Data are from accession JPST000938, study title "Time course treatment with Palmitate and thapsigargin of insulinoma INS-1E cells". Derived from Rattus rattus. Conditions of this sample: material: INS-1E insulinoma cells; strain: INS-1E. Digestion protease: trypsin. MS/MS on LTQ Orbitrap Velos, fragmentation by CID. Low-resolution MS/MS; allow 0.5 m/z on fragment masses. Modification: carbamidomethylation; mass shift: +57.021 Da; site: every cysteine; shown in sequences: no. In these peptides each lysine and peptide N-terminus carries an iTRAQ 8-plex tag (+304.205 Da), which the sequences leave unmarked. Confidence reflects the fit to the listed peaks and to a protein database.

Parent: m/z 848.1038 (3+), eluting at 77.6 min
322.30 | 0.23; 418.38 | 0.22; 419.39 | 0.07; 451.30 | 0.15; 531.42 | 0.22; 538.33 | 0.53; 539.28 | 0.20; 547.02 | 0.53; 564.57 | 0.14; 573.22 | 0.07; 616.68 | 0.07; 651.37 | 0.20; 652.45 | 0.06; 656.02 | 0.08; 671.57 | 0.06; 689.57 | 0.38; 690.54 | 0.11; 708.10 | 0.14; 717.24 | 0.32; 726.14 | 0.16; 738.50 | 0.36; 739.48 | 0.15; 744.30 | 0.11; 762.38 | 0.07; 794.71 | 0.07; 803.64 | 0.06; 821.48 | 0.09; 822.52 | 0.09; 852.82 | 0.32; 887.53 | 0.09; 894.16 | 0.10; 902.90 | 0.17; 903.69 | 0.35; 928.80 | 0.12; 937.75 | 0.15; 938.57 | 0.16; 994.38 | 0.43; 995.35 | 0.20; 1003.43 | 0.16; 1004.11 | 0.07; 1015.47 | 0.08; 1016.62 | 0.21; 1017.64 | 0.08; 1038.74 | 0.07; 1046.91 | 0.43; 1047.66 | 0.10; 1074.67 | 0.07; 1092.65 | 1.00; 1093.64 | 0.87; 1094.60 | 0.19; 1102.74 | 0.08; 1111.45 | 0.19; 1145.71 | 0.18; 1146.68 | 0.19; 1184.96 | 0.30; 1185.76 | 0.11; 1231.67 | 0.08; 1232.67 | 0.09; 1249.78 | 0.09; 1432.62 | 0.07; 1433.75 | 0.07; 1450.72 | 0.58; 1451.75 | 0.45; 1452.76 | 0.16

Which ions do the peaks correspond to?
322.30 (y2); 451.30 (y3); 538.33 (y4); 651.37 (y5); 738.50 (y6); 938.57 (y8); 1092.65 (y10); 547.02 (y10^2); 656.02 (y11^2); 418.38 (b1); 531.42 (b2); 689.57 (b4); 887.53 (b6); 1016.62 (b7); 1145.71 (b8); 1232.67 (b9); 1450.72 (b10); 726.14 (b10^2); 852.82 (b13^2); 902.90 (b14^2); 1003.43 (b16^2); 1046.91 (b17^2); 1111.45 (b18^2); 1184.96 (b19^2); 821.48 (y7-18); 1074.67 (y10-18); 671.57 (b4-18); 717.24 (b10-18^2); 894.16 (b14-18^2); 937.75 (b15-18^2); 994.38 (b16-18^2); 419.39 (b1+i); 539.28 (y4+i); 652.45 (y5+i); 690.54 (b4+i); 739.48 (y6+i); 1017.64 (b7+i); 1093.64 (y10+i); 1451.75 (b10+i)

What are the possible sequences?
LLGTPTEESW(+31.99)PGVTSISEFR
Estimated probability: 90%